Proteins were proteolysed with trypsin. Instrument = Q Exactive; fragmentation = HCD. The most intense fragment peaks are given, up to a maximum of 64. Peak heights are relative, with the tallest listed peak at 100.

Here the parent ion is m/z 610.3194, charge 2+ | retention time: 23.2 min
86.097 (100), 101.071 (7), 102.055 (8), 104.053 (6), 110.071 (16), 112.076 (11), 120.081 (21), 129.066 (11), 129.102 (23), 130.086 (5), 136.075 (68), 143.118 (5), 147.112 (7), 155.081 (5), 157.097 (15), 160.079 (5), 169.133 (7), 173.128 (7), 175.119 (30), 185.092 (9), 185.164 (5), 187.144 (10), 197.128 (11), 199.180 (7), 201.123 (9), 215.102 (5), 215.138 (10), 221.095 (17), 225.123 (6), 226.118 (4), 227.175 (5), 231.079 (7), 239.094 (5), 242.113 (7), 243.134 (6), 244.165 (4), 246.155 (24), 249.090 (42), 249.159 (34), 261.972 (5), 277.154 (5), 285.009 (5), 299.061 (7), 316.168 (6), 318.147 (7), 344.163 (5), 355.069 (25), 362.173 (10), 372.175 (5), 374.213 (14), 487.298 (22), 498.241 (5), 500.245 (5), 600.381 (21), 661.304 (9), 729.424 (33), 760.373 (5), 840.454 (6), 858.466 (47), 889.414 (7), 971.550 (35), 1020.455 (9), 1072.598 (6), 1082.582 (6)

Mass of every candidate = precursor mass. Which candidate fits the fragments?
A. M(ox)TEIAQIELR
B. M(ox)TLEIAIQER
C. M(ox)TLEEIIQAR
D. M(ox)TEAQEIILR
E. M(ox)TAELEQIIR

C, that is, M(ox)TLEEIIQAR.

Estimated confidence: 0.99
Matched peaks:
| m/z | ion |
|---|---|
| 175.119 | y1+ |
| 246.155 | y2+ |
| 374.213 | y3+ |
| 487.298 | y4+ |
| 600.381 | y5+ |
| 729.424 | y6+ |
| 858.466 | y7+ |
| 971.550 | y8+ |
| 1072.598 | y9+ |
| 249.090 | b2+ |
| 362.173 | b3+ |
| 840.454 | y7-H2O+ |
| 185.092 | b2-CH4SO+ |
| 231.079 | b2-H2O+ |
| 344.163 | b3-H2O+ |
| 221.095 | a2+ |
| 187.144 | TL-CO internal |
| 197.128 | TL-H2O internal |
| 199.180 | II-CO internal |
| 215.138 | TL internal |
| 225.123 | LE-H2O internal |
| 227.175 | II internal |
| 243.134 | LE internal |
| 372.175 | LEE internal |
| 86.097 | imm. L/I |
| 101.071 | imm. Q |
| 102.055 | imm. E |
| 104.053 | imm. M |